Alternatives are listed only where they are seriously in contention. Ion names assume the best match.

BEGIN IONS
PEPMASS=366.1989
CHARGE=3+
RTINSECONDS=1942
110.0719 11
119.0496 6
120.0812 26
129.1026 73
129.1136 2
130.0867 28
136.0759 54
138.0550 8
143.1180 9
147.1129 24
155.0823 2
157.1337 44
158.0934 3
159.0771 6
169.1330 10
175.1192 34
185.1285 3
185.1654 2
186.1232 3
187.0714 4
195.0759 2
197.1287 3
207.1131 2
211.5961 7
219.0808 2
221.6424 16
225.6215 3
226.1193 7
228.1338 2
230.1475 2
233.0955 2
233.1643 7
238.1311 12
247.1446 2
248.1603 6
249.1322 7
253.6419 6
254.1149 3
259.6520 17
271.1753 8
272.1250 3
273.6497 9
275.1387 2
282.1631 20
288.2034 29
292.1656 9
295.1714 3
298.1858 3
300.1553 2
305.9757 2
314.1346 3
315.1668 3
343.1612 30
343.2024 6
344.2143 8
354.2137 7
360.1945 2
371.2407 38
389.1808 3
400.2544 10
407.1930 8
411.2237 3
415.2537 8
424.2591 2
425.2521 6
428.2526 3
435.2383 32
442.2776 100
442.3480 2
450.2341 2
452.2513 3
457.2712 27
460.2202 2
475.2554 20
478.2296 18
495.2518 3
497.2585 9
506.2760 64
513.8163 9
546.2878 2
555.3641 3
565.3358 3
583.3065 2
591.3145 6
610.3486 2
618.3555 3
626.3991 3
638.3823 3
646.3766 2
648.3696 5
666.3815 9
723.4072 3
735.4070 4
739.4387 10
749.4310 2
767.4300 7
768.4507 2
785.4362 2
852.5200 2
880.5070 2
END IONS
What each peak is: y4-64 (442.2776), y4 (506.2760), imm Y (136.0759), y3-64 (371.2407), y1 (175.1192), y3 (435.2383), y2 (288.2034), b4 (478.2296), y4-64(2+) (221.6424), b2 (292.1656), y2-17 (271.1753), b3 (407.1930), b5 (591.3145), y4(2+) (253.6419), int. KDA (315.1668), y6-64 (626.3991), y5-64 (555.3641), b3-18 (389.1808), int. KDAI (428.2526), y1-17 (158.0934), int. DAI (300.1553), b4-18 (460.2202), precursor-18(3+) (360.1945), a4 (450.2341), imm R (129.1136), b2-17 (275.1387)
Assignment: YKDAIAM[Oxidation]LR (very strong, 99%)
Calculated mass: 1095.5747 Da | Error: +0.2 ppm | Explained intensity: 43% | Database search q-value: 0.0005 | Protein: Elongation factor G (EF-G) (fusA1, Q18CA6) | Measured neutral mass: 1095.575 Da | Stretches of unproven order: Y1-K2

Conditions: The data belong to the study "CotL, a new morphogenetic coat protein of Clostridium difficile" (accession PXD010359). Origin (species): Clostridioides difficile 630. Experimental condition: strain: 630; material: spores; extract: total spore proteins, urea 8 M. Digested with trypsin. Acquisition: HCD on Q Exactive HF.